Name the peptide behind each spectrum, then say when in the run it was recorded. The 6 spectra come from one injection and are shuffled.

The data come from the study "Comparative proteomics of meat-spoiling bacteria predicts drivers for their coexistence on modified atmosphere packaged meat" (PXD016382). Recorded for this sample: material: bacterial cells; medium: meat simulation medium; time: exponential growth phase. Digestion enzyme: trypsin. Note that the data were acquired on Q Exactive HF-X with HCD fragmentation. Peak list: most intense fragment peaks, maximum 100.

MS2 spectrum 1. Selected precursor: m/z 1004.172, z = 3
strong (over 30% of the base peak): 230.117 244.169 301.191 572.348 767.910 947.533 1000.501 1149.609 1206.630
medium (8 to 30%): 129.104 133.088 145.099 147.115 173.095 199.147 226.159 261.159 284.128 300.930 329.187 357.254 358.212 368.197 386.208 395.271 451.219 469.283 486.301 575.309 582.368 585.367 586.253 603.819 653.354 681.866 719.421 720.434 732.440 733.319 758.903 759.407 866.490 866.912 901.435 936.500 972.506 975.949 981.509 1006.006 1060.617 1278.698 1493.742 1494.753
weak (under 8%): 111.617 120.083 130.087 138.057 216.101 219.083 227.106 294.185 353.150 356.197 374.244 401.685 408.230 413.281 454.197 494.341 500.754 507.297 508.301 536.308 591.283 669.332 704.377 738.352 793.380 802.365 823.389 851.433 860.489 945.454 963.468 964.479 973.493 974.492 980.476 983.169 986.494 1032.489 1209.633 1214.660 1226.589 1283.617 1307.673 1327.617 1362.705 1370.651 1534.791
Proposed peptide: AM[Oxidation]SDRPQVVPEGSTNFAM[Oxidation]ISQFVEIPK (confidence 99%)
Ions assigned:
mz,ion
244.169,y2
1000.501,b9
947.533,y8
329.187,int ISQ
129.104,y1-H2O
1278.698,y11
901.435,b8
357.254,y3
1060.617,y9
147.115,y1
1006.006,y18²⁺
866.912,b16²⁺
936.500,b9-CH4SO
486.301,y4
451.219,b8²⁺
972.506,a9
284.128,int PEG
226.159,y2-H2O
975.949,b18²⁺
358.212,y6-NH3²⁺
586.253,int PEGSTN
732.440,y6
585.367,y5
120.083,imm. F
219.083,b2
704.377,y12-H2O²⁺
802.365,b7
1327.617,b24²⁺
500.754,b9²⁺
1226.589,b11
860.489,y7
130.087,y1-NH3
1283.617,b12
1370.651,b13
793.380,b15²⁺
1032.489,b19²⁺
401.685,b7²⁺
tR = 57.0 min

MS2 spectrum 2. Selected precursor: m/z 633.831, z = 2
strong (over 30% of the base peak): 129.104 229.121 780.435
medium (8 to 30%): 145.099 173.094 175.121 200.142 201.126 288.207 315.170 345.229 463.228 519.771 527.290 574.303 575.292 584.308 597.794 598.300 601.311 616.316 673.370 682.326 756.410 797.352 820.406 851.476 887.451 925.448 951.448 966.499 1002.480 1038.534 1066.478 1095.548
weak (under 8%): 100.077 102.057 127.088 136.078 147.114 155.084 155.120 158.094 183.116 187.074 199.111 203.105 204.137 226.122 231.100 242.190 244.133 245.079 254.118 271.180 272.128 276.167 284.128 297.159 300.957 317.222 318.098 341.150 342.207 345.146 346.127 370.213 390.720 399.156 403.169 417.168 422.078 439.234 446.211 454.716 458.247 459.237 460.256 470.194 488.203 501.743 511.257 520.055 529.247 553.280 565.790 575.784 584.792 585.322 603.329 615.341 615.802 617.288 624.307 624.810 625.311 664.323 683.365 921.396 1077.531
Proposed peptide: VEIKDENYTR (confidence 99%)
Ions assigned:
mz,ion
229.121,b2
797.352,y6
519.771,y8²⁺
175.121,y1
925.448,y7
463.228,y7²⁺
1038.534,y8
201.126,a2
575.292,y9-H2O²⁺
682.326,y5
575.784,y9-NH3²⁺
102.057,imm. E
625.311,parent-NH3²⁺
553.280,y4
158.094,y1-NH3
342.207,b3
136.078,imm. Y
439.234,y3
511.257,y8-NH3²⁺
276.167,y2
454.716,y7-NH3²⁺
tR = 29.5 min

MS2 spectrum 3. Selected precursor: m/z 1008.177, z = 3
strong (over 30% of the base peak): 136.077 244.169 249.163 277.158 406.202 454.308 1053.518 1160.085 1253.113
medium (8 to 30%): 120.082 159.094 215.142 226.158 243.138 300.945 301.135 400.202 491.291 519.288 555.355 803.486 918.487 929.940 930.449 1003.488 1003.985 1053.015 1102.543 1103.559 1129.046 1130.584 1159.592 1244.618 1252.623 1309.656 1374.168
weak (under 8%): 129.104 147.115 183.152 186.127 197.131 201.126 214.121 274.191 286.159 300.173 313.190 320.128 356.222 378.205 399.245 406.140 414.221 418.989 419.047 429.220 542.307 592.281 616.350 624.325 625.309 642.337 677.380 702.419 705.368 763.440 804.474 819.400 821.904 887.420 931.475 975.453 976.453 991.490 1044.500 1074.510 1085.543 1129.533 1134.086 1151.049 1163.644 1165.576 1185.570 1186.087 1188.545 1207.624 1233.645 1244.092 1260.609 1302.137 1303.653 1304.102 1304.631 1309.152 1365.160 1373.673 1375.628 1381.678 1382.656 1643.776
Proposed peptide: YLEIWNVVFSEFNHNPDDTFTPLPK (confidence 99%)
Ions assigned:
mz,ion
249.163,a2
406.202,b3
277.158,b2
136.077,imm. Y
244.169,y2
1053.518,y18²⁺ M+1
454.308,y4
1053.015,y18²⁺
1130.584,y10
1003.985,y17²⁺ M+1
1244.618,y11
519.288,b4
1309.656,y22²⁺ M+1
1374.168,y23²⁺ M+1
1003.488,y17²⁺
1252.623,y21²⁺
243.138,int LE
120.082,imm. F
930.449,y16²⁺ M+1
301.135,int WN
803.486,y7
159.094,imm. W
1102.543,y19²⁺
929.940,y16²⁺
226.158,y2-H2O
215.142,int LE-CO
400.202,int WNV
555.355,y5
491.291,a4
918.487,b7
1244.092,y21-NH3²⁺
1309.152,y22²⁺
1373.673,y23²⁺
1365.160,y23-NH3²⁺
356.222,int LEI
1381.678,y12
1044.500,y18-NH3²⁺
1151.049,y20-NH3²⁺
705.368,b5
129.104,y1-H2O
821.904,y14²⁺
819.400,b6
313.190,int NVV
429.220,int EIW
1233.645,b10-H2O
214.121,int NV
542.307,int LEIW
147.115,y1
702.419,y6
186.127,int NV-CO
378.205,a3
300.173,int IW
tR = 69.1 min

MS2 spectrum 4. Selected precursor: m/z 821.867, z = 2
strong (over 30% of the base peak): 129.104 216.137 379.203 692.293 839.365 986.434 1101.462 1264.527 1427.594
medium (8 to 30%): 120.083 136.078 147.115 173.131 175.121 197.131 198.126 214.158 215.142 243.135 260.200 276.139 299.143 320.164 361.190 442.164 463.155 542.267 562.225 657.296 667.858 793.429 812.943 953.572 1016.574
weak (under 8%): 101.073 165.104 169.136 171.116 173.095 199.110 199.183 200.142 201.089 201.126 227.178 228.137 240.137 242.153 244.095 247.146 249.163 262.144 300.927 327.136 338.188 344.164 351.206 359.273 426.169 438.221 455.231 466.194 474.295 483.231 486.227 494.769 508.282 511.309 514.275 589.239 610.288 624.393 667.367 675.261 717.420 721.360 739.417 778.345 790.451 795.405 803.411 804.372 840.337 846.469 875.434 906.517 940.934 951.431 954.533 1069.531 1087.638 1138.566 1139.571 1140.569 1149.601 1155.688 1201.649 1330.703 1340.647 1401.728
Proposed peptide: SKYYDFFPEC[Carbamidomethyl]MR (confidence 99%)
Ions assigned:
mz,ion
692.293,y5
216.137,b2
1264.527,y9
986.434,y7
1427.594,y10
1101.462,y8
379.203,b3
839.365,y6
136.078,imm. Y
361.190,b3-H2O
120.083,imm. F
657.296,b5
198.126,b2-H2O
542.267,b4
442.164,int YYD
175.121,y1
299.143,int YY-CO
804.372,b6
466.194,y3
951.431,b7
675.261,y5-NH3
778.345,y11²⁺
514.275,a4
327.136,int YY
199.110,b2-NH3
351.206,a3
589.239,int YYDF
426.169,int YDF
455.231,int KYY
tR = 50.3 min

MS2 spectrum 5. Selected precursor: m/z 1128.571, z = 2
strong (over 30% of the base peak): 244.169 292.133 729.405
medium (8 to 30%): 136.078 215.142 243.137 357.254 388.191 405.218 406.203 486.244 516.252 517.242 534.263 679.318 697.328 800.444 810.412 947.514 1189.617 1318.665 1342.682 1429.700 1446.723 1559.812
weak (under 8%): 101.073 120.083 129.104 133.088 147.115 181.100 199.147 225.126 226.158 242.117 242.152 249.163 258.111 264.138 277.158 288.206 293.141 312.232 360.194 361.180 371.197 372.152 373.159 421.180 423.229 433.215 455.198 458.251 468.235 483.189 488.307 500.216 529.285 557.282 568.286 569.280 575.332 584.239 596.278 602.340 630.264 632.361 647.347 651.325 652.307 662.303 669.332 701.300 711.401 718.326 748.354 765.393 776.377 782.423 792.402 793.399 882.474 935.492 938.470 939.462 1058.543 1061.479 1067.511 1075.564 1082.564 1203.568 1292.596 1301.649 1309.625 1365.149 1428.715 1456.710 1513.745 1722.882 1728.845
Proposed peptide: ELYQYIQENQFAPGSMLPK (confidence 99%)
Ions assigned:
mz,ion
729.405,y7
244.169,y2
292.133,int YQ
800.444,y8
136.078,imm. Y
697.328,b5
486.244,int PGSML
1446.723,y13
534.263,b4
516.252,b4-H2O
679.318,b5-H2O
243.137,b2
947.514,y9
405.218,int LYQ
1189.617,y11
1318.665,y12
357.254,y3
406.203,b3
388.191,b3-H2O
1559.812,y14
215.142,a2
1429.700,y13-NH3
810.412,b6
455.198,int YQY
226.158,y2-H2O
373.159,int PGSM
669.332,a5
147.115,y1
129.104,y1-H2O
1075.564,y10
1722.882,y15
568.286,int LYQY
277.158,int LY
101.073,imm. Q
264.138,int YQ-CO
1067.511,b8
792.402,b6-H2O
242.152,int IQ
249.163,int LY-CO
782.423,a6
1058.543,y10-NH3
938.470,b7
575.332,y5
371.197,int IQE
1309.625,b10
258.111,int QE
242.117,int PGS
651.325,y12-NH3²⁺
500.216,int QENQ
120.083,imm. F
225.126,b2-H2O
1428.715,y13-H2O
529.285,y10-H2O²⁺
711.401,y7-H2O
1292.596,b10-NH3
tR = 56.7 min

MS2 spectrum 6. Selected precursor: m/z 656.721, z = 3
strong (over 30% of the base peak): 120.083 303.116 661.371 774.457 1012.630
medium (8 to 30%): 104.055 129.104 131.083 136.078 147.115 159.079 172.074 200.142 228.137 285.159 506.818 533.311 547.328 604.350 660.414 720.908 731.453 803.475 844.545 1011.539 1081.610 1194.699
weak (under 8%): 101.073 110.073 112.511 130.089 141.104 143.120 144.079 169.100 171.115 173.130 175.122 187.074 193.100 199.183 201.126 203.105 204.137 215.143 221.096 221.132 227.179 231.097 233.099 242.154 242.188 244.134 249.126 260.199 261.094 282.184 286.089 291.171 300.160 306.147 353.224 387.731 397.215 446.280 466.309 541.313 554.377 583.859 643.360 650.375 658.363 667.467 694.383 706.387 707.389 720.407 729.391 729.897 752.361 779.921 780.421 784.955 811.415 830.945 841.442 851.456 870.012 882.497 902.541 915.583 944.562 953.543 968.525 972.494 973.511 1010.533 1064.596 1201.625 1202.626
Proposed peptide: IKLAQLGNDAGIIGASSLAR (confidence 99%)
Ions assigned:
mz,ion
661.371,y7
774.457,y8
1081.610,b11
604.350,y6
1194.699,b12
533.311,y5
285.159,int LGN
446.280,y4
175.122,y1
944.562,y10
387.731,y8²⁺
953.543,b9
101.073,imm. Q
1064.596,b11-NH3
554.377,b5
242.154,int AGI
667.467,b6
242.188,b2
541.313,b11²⁺
643.360,y7-H2O
tR = 52.4 min